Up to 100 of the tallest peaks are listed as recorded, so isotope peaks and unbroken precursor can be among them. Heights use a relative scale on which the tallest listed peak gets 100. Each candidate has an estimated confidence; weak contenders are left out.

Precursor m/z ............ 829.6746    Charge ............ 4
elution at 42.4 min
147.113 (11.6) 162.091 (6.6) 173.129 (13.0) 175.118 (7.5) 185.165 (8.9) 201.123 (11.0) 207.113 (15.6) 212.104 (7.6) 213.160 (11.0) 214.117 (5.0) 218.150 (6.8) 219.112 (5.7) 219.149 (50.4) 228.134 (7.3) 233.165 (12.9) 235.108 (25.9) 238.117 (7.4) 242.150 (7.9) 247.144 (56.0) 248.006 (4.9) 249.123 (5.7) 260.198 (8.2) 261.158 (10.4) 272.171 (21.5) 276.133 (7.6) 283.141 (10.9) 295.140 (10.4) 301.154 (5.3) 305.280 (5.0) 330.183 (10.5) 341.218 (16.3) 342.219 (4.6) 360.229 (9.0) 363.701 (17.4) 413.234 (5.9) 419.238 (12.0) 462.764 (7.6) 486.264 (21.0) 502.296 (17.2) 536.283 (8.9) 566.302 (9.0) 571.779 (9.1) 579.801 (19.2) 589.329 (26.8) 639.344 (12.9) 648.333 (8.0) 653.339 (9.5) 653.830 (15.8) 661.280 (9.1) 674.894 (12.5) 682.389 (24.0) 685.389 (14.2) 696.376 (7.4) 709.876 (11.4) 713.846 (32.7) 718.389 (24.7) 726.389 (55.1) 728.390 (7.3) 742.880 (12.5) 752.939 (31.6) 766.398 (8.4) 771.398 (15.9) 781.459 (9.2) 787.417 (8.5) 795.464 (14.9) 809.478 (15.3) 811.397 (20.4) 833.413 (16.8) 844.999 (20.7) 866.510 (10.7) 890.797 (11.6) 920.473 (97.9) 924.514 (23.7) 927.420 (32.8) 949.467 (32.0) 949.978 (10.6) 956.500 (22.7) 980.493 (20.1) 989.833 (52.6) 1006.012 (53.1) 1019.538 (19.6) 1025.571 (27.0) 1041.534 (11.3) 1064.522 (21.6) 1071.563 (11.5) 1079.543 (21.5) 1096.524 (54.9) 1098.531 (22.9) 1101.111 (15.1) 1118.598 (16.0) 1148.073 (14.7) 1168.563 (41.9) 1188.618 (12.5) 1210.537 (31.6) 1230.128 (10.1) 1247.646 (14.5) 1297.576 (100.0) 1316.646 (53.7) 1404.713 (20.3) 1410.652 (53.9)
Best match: FSIN(deam)GKPIYHFLGTSTFSEYTVVHSGQVAK
Match confidence: high
Chemical formula: C154H227N37O45 | Calculated mass: 3314.6612 Da | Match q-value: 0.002 | Neutral mass: 3314.669 Da | Order not shown by the fragments: F1-S2, N4-K6, P7-Y9, G13-F17, S18-E19, G26-V28
Matched peaks: y1 = 147.113, y2-17 = 201.123, a2 = 207.113, y2 = 218.150, b2 = 235.108, b3-18 = 330.183, y7(2+) = 363.701, y8(2+) = 413.234, y9(2+) = 462.764, y5 = 502.296, b10(2+) = 579.801, y6 = 589.329, b6 = 648.333, b11(2+) = 653.339, b12(2+) = 709.876, y7 = 726.389, y27(4+) = 742.880, y9 = 924.514, y18(2+) = 949.467, y19(2+) = 1006.012, y10 = 1025.571, b19(2+) = 1064.522, y20(2+) = 1079.543, y21(2+) = 1148.073, y13 = 1404.713

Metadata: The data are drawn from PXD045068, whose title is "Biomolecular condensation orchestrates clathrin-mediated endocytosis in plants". The sample derives from Arabidopsis thaliana. The study asks how the disordered TPLATE complex subunits AtEH1 and AtEH2 drive biomolecular condensation during clathrin-mediated endocytosis in plants. Proximity labelling with AtEH1 fused to TurboID in Arabidopsis cell suspension cultures identified proximal proteins, compared against a large set of TurboID experiments with unrelated baits. Experimental condition: strain: PSB-D; material: cell suspension culture. Digestion protease: trypsin. Mass spectrometer: Q Exactive.